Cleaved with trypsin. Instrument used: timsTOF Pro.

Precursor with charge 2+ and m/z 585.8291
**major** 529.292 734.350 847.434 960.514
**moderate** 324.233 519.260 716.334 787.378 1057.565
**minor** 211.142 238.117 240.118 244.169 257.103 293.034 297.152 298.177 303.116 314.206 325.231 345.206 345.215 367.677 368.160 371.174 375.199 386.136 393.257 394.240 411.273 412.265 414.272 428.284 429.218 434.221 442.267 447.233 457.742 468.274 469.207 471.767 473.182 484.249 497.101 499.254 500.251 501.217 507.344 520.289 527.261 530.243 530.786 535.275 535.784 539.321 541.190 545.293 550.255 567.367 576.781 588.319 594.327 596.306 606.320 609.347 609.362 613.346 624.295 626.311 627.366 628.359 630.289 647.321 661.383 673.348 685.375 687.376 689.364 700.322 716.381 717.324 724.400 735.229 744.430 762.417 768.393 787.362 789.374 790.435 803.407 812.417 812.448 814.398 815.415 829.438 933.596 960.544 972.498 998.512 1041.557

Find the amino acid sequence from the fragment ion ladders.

The precursor is at m/z 585.8291, its charge is 2+, and its neutral mass is 1169.644 Da.

In the y series, reading runs from the C-terminus and begins at water plus a proton (19.018):
y2 244.169: +225.151 = a gap, perhaps K + P
y3 345.215: +101.046 = T
y4 519.260: +174.045 = C(+71.04)
y5 647.321: +128.061 = Q
y6 734.350: +87.029 = S
y7 847.434: +113.084 = L/I
y8 960.514: +113.080 = L/I
y9 1057.565: +97.051 = P
MH+ exceeds the last y ion by 113.09, corresponding to L/I

b fragments, read from the N-terminus, starting with one proton (1.007):
b2 211.142: +210.135 = a gap, perhaps L/I + P
b3 324.233: +113.091 = L/I

Reading, N- to C-terminus: LPLLSQC(pam)T<gap 225.151> (unresolved stretches are given as masses). Any L could be I.

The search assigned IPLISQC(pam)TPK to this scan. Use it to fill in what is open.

PK accounts for the 225.151 gap (calc. 225.148).
The peptide's calculated mass is 1169.648 Da.

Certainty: firm, 99%
Identified fragments: 244.169 [y2], 345.215 [y3], 519.260 [y4], 647.321 [y5], 734.350 [y6], 367.677 [y6^2+], 847.434 [y7], 960.514 [y8], 1057.565 [y9], 529.292 [y9^2+], 211.142 [b2], 324.233 [b3], 630.289 [y5-NH3], 716.334 [y6-H2O], 717.324 [y6-NH3], 829.438 [y7-H2O], 520.289 [y9-H2O^2+], 314.206 [int LIS], 442.267 [int LISQ], 501.217 [int QC(pam)TP], 539.321 [int PLISQ]